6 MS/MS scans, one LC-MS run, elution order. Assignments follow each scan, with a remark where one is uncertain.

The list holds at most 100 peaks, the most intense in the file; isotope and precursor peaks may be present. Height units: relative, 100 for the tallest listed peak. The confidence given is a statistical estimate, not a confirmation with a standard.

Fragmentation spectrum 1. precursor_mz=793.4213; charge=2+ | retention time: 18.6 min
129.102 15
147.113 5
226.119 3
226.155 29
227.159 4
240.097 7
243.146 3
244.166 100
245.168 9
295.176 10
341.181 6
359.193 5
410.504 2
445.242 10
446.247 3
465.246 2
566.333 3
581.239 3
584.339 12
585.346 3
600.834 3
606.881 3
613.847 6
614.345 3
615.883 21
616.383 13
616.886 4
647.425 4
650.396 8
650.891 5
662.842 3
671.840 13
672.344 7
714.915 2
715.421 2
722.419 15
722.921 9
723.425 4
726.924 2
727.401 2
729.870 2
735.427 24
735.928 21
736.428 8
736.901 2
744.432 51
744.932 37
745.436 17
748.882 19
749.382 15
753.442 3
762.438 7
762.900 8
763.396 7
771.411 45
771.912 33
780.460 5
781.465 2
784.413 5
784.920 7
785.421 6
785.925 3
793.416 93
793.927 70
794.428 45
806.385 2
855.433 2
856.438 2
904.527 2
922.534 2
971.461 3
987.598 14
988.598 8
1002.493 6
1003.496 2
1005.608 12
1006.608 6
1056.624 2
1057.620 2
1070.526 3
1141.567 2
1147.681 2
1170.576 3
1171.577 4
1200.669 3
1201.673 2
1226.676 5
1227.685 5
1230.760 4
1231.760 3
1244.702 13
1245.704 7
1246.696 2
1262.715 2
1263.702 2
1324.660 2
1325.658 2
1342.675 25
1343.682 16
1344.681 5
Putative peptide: STS[Phospho]PKPKPVPKDPK, 0.95
PTMs: phosphorylation on S3; Chemical formula: C68H117N18O23P; Intensity explained: 58%; Order not fixed by the main ion series: S1-S3, P4-K5, P6-K7, P8-V9, P10-K11
Ions assigned:
y1-H2O: 129.102
y1: 147.113
y2-H2O: 226.155
y2-H2O M+1: 227.159
y2: 244.166
y2 M+1: 245.168
y3-H2O: 341.181
y3: 359.193
y5-H2O: 566.333
b5: 581.239
y5: 584.339
y5 M+1: 585.346
y11-H2O++: 606.881
y11++: 615.883
y11++ M+1: 616.383
y11++ M+2: 616.886
internal-PKPKPV: 647.425
y12-H3PO4++: 650.396
b12-H2O++: 662.842
b12++: 671.840
b12++ M+1: 672.344
p-H3PO4++: 744.432
p-H3PO4++ M+1: 744.932
p-H3PO4++ M+2: 745.436
y7: 780.460
y7 M+1: 781.465
p-H2O++: 784.413
p-H2O++ M+1: 784.920
p-H2O++ M+2: 785.421
p-H2O++ M+3: 785.925
p++: 793.416
b7: 806.385
b9-H3PO4: 904.527
y9-H2O: 987.598
y9-H2O M+1: 988.598
b9: 1002.493
b9 M+1: 1003.496
y9: 1005.608
y9 M+1: 1006.608
y11: 1230.760
y11 M+1: 1231.760
b12-H3PO4: 1244.702
b12-H3PO4 M+1: 1245.704
b12-H2O: 1324.660
b12-H2O M+1: 1325.658
b12: 1342.675
b12 M+1: 1343.682
b12 M+2: 1344.681

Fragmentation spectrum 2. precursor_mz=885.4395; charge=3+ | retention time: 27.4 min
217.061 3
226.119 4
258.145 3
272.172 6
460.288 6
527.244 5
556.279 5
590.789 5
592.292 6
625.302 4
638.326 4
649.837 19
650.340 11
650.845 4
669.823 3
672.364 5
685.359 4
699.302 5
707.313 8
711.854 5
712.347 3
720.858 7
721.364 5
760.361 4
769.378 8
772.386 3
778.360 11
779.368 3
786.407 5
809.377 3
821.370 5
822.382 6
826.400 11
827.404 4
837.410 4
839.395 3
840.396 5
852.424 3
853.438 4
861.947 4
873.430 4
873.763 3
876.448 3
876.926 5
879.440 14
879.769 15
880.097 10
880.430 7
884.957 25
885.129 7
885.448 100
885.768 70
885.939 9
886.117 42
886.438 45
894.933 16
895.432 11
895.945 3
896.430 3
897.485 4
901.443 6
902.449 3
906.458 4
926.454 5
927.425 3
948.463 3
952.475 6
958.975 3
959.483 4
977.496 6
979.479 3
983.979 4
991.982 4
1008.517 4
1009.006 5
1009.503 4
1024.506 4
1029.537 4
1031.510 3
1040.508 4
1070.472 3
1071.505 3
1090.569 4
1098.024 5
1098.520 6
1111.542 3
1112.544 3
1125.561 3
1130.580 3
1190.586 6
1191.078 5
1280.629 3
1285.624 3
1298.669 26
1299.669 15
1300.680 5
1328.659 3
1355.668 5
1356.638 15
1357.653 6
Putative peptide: ATPRPDSN[Deamidated]SLASSAPATKDNPDGKQK, 0.95
PTMs: deamidation on N8; Chemical formula: C109H180N34O43; Intensity explained: 35%; Order not fixed by the main ion series: A1-D6, S7-N8, P15-A16, P21-D22, G23-K24, Q25-K26
Ions assigned:
y2-NH3: 258.145
y4: 460.288
b11++: 556.279
b12-H2O++: 590.789
b6: 638.326
y12++: 649.837
y12++ M+1: 650.340
y12++ M+2: 650.845
b14-H2O++: 669.823
y6: 672.364
y13++: 685.359
y7-NH3: 769.378
y15++: 772.386
y7: 786.407
b8-H2O: 822.382
b8: 840.396
p-H2O+++: 879.440
p-H2O+++ M+1: 879.769
p-H2O+++ M+2: 880.097
p-H2O+++ M+3: 880.430
y8: 901.443
y8 M+1: 902.449
b19-NH3++: 926.454
b9: 927.425
b20++: 991.982
y20++: 1009.006
y20++ M+1: 1009.503
y9: 1029.537
b21-H2O++: 1031.510
b10: 1040.508
b22++: 1098.024
b22++ M+1: 1098.520
b11: 1111.542
b11 M+1: 1112.544
y10: 1130.580
b24++: 1190.586
b24++ M+1: 1191.078
b13: 1285.624
y12: 1298.669
y12 M+1: 1299.669
y12 M+2: 1300.680
b14: 1356.638
b14 M+1: 1357.653

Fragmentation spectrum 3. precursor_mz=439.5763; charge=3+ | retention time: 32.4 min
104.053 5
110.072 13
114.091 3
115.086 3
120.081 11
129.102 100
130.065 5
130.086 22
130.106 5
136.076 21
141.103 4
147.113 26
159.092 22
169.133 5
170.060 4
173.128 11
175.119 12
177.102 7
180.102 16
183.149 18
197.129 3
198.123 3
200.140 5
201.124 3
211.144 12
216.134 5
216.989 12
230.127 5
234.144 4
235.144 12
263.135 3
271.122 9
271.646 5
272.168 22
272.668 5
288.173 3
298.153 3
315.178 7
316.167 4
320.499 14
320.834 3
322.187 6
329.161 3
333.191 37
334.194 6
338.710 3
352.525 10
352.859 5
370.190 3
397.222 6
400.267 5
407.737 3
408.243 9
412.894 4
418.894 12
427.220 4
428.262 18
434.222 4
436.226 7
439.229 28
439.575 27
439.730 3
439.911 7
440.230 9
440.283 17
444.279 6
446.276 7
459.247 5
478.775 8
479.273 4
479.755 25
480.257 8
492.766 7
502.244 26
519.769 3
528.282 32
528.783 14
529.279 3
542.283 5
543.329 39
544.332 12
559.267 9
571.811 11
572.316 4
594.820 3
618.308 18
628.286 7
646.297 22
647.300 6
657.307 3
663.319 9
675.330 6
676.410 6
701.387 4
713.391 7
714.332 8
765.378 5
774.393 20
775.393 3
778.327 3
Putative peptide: MRVDGSKPIWK, 0.99
PTMs: none; Chemical formula: C59H97N17O15S; Intensity explained: 46%; Order not fixed by the main ion series: M1-D4
Ions assigned:
immonium M: 104.053
y1-H2O: 129.102
y1-NH3: 130.086
y1-H2O M+1: 130.106
y1: 147.113
immonium W: 159.092
b2-NH3: 271.122
y4++: 272.168
y4++ M+1: 272.668
y2-NH3: 316.167
y2: 333.191
y2 M+1: 334.194
b3-NH3: 370.190
internal-PIW: 397.222
y7++: 408.243
b8-H2O++: 427.220
b8++: 436.226
p+++: 439.575
p+++ M+1: 439.911
y3: 446.276
b9++: 492.766
b4: 502.244
y4: 543.329
y4 M+1: 544.332
b5: 559.267
b6-H2O: 628.286
b6: 646.297
b6 M+1: 647.300
b7: 774.393
b7 M+1: 775.393

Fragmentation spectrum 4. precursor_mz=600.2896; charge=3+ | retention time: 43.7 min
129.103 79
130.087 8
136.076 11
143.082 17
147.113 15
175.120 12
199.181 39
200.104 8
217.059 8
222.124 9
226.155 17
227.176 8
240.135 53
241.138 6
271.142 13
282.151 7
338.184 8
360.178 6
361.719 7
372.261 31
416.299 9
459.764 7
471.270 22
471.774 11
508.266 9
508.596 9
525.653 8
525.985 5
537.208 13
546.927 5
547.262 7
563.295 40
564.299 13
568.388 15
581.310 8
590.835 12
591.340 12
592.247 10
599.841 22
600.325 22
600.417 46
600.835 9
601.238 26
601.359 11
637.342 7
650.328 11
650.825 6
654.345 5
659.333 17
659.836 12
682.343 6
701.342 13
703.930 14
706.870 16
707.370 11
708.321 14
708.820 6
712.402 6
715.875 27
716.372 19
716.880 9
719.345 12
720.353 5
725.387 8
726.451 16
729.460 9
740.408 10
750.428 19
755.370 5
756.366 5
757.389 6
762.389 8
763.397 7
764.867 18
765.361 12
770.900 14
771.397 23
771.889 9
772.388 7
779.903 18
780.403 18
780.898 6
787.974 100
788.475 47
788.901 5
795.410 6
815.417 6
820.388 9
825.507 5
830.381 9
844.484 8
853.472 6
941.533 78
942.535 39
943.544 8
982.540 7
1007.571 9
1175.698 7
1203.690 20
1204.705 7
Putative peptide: AAQLAREIES[Phospho]SPQYR, 0.75 / AAQLAREIESS[Phospho]PQYR, 0.25
The site of the modification is ambiguous.
Ions assigned, assuming the first:
immonium Y: 136.076
b2: 143.082
y1: 175.120
b3: 271.142
y4++: 282.151
y2: 338.184
y6-H3PO4++: 360.178
y4: 563.295
y4 M+1: 564.299
y5: 650.328
y11-H3PO4++: 659.333
y11-H3PO4++ M+1: 659.836
y11++: 708.321
y11++ M+1: 708.820
y12-H3PO4++: 715.875
y12-H3PO4++ M+1: 716.372
y12-H3PO4++ M+2: 716.880
y6-H3PO4: 719.345
y6-H3PO4 M+1: 720.353
b7: 740.408
y12++: 764.867
y13-H3PO4++: 779.903
y13-H3PO4++ M+1: 780.403
y13-H3PO4++ M+2: 780.898
y14-H3PO4++: 815.417
y13-NH3++: 820.388
b9: 982.540

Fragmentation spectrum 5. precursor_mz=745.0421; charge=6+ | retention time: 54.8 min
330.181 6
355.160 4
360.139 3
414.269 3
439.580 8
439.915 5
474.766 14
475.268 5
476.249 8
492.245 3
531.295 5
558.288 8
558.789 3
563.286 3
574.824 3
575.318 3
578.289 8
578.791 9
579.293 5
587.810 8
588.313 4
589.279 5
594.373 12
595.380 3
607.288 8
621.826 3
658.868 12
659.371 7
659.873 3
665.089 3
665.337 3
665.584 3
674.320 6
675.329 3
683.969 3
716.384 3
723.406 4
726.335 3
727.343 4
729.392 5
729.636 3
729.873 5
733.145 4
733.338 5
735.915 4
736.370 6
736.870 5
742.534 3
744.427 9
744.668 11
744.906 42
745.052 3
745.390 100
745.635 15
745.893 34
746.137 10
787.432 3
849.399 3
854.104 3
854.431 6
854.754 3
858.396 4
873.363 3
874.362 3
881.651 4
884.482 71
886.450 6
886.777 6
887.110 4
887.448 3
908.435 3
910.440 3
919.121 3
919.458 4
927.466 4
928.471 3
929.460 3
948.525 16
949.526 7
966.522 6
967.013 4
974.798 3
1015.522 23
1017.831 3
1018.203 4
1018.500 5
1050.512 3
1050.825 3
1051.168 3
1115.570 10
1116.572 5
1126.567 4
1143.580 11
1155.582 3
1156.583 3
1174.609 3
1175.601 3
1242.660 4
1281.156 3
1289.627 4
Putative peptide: TEELKPQVEEKHLEELEEKSAT[Phospho]PPPAEPASLPQEPPKPR, 0.55 / TEELKPQVEEKHLEELEEKS[Phospho]ATPPPAEPASLPQEPPKPR, 0.25
The site of the modification is ambiguous.
Ions assigned, assuming the first:
b3: 360.139
y12+++: 439.580
y12+++ M+1: 439.915
y8++: 474.766
y8++ M+1: 475.268
y10++: 574.824
y5: 594.373
y5 M+1: 595.380
y12++: 658.868
y12++ M+1: 659.371
y12++ M+2: 659.873
y6: 723.406
y8: 948.525
y8 M+1: 949.526
b27+++: 1050.512

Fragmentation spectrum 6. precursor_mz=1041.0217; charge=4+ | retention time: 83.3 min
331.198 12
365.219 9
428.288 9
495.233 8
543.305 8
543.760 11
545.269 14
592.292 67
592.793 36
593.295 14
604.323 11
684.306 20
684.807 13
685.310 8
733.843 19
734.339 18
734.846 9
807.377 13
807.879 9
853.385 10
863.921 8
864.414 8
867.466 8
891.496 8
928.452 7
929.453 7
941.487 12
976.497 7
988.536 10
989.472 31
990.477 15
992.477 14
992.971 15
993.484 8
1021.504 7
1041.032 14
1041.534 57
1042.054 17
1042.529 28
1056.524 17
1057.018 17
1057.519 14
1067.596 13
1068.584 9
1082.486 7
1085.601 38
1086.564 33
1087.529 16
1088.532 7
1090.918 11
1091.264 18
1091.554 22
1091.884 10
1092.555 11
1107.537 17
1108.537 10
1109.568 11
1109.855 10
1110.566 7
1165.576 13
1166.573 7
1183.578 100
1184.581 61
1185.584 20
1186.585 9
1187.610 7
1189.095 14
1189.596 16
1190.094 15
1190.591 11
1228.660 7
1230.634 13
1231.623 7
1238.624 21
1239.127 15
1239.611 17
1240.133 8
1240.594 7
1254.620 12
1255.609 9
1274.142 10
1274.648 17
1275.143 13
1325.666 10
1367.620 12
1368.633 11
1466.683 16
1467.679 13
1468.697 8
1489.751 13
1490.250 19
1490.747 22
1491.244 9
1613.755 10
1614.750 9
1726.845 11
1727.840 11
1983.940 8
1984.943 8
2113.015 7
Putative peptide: RQAFTPSSTMMEVFLQEKPPAVATSTAAPPPPSS[Phospho]PLPSK, 0.80 / RQAFTPSSTMMEVFLQEKPPAVATSTAAPPPPS[Phospho]SPLPSK, 0.20
The site of the modification is ambiguous.
Ions assigned, assuming the first:
y3: 331.198
internal-PPAV: 365.219
y9++: 495.233
y11-H3PO4++: 543.305
y10++: 543.760
b10-H2O++: 545.269
y11++: 592.292
y11++ M+1: 592.793
y11++ M+2: 593.295
b5: 604.323
b12++: 684.306
b12++ M+1: 684.807
b12++ M+2: 685.310
b13++: 733.843
b13++ M+1: 734.339
b13++ M+2: 734.846
b14++: 807.377
b14++ M+1: 807.879
b15++: 863.921
y9-H3PO4: 891.496
y19++: 928.452
b9: 976.497
y10-H3PO4: 988.536
y9: 989.472
y9 M+1: 990.477
b17++: 992.477
b17++ M+1: 992.971
b18++: 1056.524
b18++ M+1: 1057.018
b18++ M+2: 1057.519
y11-H3PO4: 1085.601
b10: 1107.537
b10 M+1: 1108.537
y11-H2O: 1165.576
y11-H2O M+1: 1166.573
y11: 1183.578
y11 M+1: 1184.581
y11 M+2: 1185.584
y11 M+3: 1186.585
b21++: 1189.095
b21++ M+1: 1189.596
b21++ M+2: 1190.094
b21++ M+3: 1190.591
b22++: 1238.624
b22++ M+1: 1239.127
y12: 1254.620
b23++: 1274.142
b23++ M+1: 1274.648
b23++ M+2: 1275.143
y13: 1325.666
b12: 1367.620
b12 M+1: 1368.633
b13: 1466.683
b13 M+1: 1467.679
b28++: 1489.751
b28++ M+1: 1490.250
b28++ M+2: 1490.747
b28++ M+3: 1491.244
b14: 1613.755
b14 M+1: 1614.750
b15: 1726.845
b15 M+1: 1727.840
b17: 1983.940
b17 M+1: 1984.943

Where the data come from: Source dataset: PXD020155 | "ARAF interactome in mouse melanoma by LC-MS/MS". Organism: Mus musculus. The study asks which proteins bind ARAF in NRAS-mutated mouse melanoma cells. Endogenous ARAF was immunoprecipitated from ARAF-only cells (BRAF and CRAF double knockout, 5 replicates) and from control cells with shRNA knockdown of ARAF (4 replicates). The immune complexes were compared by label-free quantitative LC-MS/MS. Sample details: strain: NRAS-mutated mouse melanoma cells; material: cultured melanoma cells; medium: HAM F-12 with 10% fetal bovine serum; extract: anti-ARAF immunoprecipitation, on-bead tryptic digest. The digest was prepared with trypsin. The measurements used Q Exactive HF-X as the mass spectrometer and HCD for fragmentation.